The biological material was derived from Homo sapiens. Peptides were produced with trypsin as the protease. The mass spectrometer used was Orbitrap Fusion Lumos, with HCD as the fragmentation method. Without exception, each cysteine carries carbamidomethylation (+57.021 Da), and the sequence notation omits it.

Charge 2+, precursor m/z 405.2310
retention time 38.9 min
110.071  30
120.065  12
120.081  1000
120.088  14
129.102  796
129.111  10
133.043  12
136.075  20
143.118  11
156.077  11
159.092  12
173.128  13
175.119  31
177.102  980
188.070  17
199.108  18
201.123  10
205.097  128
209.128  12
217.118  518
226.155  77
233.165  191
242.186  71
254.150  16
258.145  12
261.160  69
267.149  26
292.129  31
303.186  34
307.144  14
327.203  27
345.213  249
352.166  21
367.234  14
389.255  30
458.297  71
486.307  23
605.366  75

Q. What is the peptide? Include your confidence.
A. GFFIKPT
How sure: confident, 98%

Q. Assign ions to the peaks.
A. {"120.065": "y1", "120.081": "imm. F", "177.102": "a2", "199.108": "y2-H2O", "205.097": "b2", "217.118": "y2", "226.155": "internal KP", "233.165": "internal FI-CO", "242.186": "internal IK", "261.160": "internal FI", "303.186": "y5^2", "327.203": "y3-H2O", "345.213": "y3", "352.166": "b3", "389.255": "internal FIK", "458.297": "y4", "486.307": "internal FIKP", "605.366": "y5"}

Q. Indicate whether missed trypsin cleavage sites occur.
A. No missed cleavages.

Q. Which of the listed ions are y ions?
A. y1, y2, y3, y4 and y5.

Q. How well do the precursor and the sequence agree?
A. theoretical_mz=405.2314; error=-1.1 ppm.

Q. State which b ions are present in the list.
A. b2 and b3.